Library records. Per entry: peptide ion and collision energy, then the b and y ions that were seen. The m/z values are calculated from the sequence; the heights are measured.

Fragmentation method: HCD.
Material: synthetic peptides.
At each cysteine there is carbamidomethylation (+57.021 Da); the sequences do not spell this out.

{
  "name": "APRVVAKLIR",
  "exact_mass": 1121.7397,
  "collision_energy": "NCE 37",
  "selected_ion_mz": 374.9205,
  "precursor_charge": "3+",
  "peaks": [[169.097,2,"b2+"],[175.119,91,"y1+"],[201.147,2,"y3++"],[212.637,1,"b4++"],[288.203,49,"y2+"],[325.198,36,"b3+"],[350.247,2,"y6++"],[401.287,100,"y3+"],[424.267,34,"b4+"],[477.832,4,"y8++"],[523.335,44,"b5+"],[526.359,32,"y9++"],[529.382,37,"y4+"],[594.372,22,"b6+"],[600.419,32,"y5+"],[699.488,8,"y6+"],[722.467,10,"b7+"],[798.556,8,"y7+"]]
}

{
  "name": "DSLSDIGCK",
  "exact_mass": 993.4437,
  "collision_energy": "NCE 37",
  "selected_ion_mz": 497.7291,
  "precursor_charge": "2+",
  "peaks": [[147.113,18,"y1+"],[203.066,34,"b2+"],[307.143,45,"y2+"],[316.150,17,"b3+"],[364.165,83,"y3+"],[403.182,2,"b4+"],[477.249,75,"y4+"],[592.276,32,"y5+"],[679.308,100,"y6+"],[792.392,25,"y7+"],[879.424,2,"y8+"]]
}

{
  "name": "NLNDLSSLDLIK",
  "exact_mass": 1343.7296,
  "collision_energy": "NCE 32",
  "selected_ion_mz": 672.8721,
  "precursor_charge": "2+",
  "peaks": [[147.113,12,"y1+"],[228.134,58,"b2+"],[260.197,11,"y2+"],[342.177,8,"b3+"],[373.281,13,"y3+"],[457.204,17,"b4+"],[488.308,14,"y4+"],[570.288,4,"b5+"],[601.392,10,"y5+"],[688.424,28,"y6+"],[775.456,80,"y7+"],[888.540,36,"y8+"],[972.463,2,"b9+"],[1003.567,44,"y9+"],[1117.610,100,"y10+"]]
}

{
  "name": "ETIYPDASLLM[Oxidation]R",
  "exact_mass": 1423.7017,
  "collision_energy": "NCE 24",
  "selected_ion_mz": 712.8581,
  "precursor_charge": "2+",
  "peaks": [[231.098,7,"b2+"],[322.154,1,"y2+"],[344.182,27,"b3+"],[435.238,2,"y3+"],[459.739,25,"y8++"],[507.245,9,"b4+"],[541.271,25,"y9++"],[548.323,1,"y4+"],[597.813,2,"y10++"],[635.354,4,"y5+"],[706.392,5,"y6+"],[821.419,4,"y7+"],[918.471,100,"y8+"],[1081.535,19,"y9+"],[1194.619,3,"y10+"]]
}

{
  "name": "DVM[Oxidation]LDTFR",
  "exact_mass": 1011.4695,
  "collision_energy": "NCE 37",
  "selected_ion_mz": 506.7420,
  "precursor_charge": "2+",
  "peaks": [[175.119,43,"y1+"],[215.103,47,"b2+"],[322.187,14,"y2+"],[362.138,19,"b3+"],[399.694,1,"y6++"],[423.235,97,"y3+"],[538.262,81,"y4+"],[651.346,100,"y5+"],[798.381,31,"y6+"]]
}

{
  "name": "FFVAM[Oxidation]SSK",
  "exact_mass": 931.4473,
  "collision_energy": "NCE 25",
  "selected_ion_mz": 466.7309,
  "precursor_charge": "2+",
  "peaks": [[147.113,2,"y1+"],[295.144,41,"b2+"],[319.663,2,"y6++"],[321.177,3,"y3+"],[393.197,4,"y7++"],[394.213,4,"b3+"],[468.212,5,"y4+"],[539.249,35,"y5+"],[638.318,100,"y6+"],[785.386,17,"y7+"]]
}

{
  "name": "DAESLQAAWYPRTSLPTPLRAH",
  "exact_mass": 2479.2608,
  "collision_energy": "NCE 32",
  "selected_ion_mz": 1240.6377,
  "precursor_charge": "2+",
  "peaks": [[156.077,12,"y1+"],[187.071,4,"b2+"],[227.114,7,"y2+"],[316.114,5,"b3+"],[403.146,8,"b4+"],[516.230,5,"b5+"],[593.352,8,"y5+"],[644.289,3,"b6+"],[673.389,8,"y12++"],[715.326,8,"b7+"],[754.920,3,"y13++"],[786.363,10,"b8+"],[791.452,8,"y7+"],[847.960,6,"y14++"],[883.478,7,"y15++"],[904.536,4,"y8+"],[918.997,5,"y16++"],[972.442,6,"b9+"],[983.026,4,"y17++"],[991.568,4,"y9+"],[1039.568,4,"y18++"],[1083.084,34,"y19++"],[1092.616,7,"y10+"],[1127.584,26,"b20++"],[1147.606,4,"y20++"],[1163.103,16,"b21++"],[1183.124,100,"y21++"]]
}

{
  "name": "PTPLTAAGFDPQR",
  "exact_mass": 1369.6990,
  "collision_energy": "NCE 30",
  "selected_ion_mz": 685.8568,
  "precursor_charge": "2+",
  "peaks": [[175.119,4,"y1+"],[199.108,30,"b2+"],[296.160,3,"b3+"],[400.230,86,"y3+"],[409.245,9,"b4+"],[481.738,2,"y9++"],[510.292,4,"b5+"],[515.257,10,"y4+"],[538.280,3,"y10++"],[581.329,4,"b6+"],[586.807,100,"y11++"],[637.330,14,"y12++"],[652.366,5,"b7+"],[662.326,9,"y5+"],[719.347,52,"y6+"],[790.384,44,"y7+"],[861.421,40,"y8+"],[962.469,71,"y9+"],[971.483,4,"b10+"],[1075.553,12,"y10+"],[1172.606,58,"y11+"],[1273.654,4,"y12+"]]
}

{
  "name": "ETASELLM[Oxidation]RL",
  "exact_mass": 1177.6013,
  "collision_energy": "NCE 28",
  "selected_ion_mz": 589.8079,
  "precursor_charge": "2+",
  "peaks": [[132.102,2,"y1+"],[231.098,21,"b2+"],[288.203,22,"y2+"],[302.135,6,"b3+"],[331.207,4,"y5++"],[389.167,5,"b4+"],[395.728,2,"y6++"],[435.238,50,"y3+"],[439.244,10,"y7++"],[474.763,7,"y8++"],[518.209,5,"b5+"],[524.261,3,"b9++"],[525.287,3,"y9++"],[548.323,100,"y4+"],[631.293,4,"b6+"],[661.407,97,"y5+"],[744.377,1,"b7+"],[790.449,49,"y6+"],[877.481,69,"y7+"],[948.518,58,"y8+"],[1049.566,3,"y9+"]]
}

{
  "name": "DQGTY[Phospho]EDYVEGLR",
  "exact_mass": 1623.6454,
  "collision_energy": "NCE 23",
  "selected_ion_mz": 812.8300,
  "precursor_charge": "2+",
  "peaks": [[175.119,20,"y1+"],[244.093,77,"b2+"],[301.114,18,"b3+"],[345.224,61,"y3+"],[402.162,14,"b4+"],[474.267,40,"y4+"],[573.336,17,"y5+"],[691.287,100,"y11++"],[736.399,15,"y6+"],[851.426,35,"y7+"],[980.468,40,"y8+"],[1223.498,19,"y9+"],[1324.546,17,"y10+"],[1381.567,93,"y11+"]]
}

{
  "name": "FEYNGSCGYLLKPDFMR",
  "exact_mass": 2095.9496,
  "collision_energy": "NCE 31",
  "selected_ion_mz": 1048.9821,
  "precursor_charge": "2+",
  "peaks": [[175.119,12,"y1+"],[277.118,23,"b2+"],[306.159,3,"y2+"],[440.182,5,"b3+"],[453.228,32,"y3+"],[554.225,2,"b4+"],[568.255,3,"y4+"],[611.246,2,"b5+"],[665.308,100,"y5+"],[700.347,3,"y11++"],[743.863,2,"y12++"],[772.373,9,"y13++"],[793.403,34,"y6+"],[829.395,6,"y14++"],[906.487,24,"y7+"],[910.927,13,"y15++"],[975.448,3,"y16++"],[1019.571,22,"y8+"],[1078.393,3,"b9+"],[1182.634,7,"y9+"],[1191.478,2,"b10+"],[1239.655,19,"y10+"],[1399.686,14,"y11+"],[1486.718,6,"y12+"],[1543.740,14,"y13+"],[1644.736,2,"b14+"],[1657.782,6,"y14+"],[1820.846,2,"y15+"]]
}

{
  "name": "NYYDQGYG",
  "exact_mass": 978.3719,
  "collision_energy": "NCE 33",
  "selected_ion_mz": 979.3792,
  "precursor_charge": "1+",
  "peaks": [[239.103,24,"y2+"],[278.114,100,"b2+"],[296.124,22,"y3+"],[441.177,72,"b3+"],[556.204,20,"b4+"],[684.262,11,"b5+"],[741.284,18,"b6+"]]
}